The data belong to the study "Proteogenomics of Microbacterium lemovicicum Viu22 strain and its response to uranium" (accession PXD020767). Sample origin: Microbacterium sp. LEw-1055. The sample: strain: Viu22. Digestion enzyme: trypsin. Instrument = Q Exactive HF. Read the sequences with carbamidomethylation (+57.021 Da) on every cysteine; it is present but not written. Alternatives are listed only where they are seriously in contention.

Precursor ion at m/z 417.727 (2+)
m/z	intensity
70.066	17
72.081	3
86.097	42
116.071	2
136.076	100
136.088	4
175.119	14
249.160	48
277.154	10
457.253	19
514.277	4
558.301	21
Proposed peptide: YITPNAR
Chance of being right: 0.98
PTMs: none
Calculated monoisotopic mass: 833.4396 Da
Share of listed intensity explained: 95%
Bond coverage: 3 of 6
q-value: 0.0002
Measured neutral mass: 833.439 Da
Order not fixed by the main ion series: Y1-I2, P4-A6
Labelled peaks: y1 175.12, y4 457.25, y5 558.30, b2 277.15, a2 249.16, imm P 70.07, imm L/I 86.10, imm Y 136.08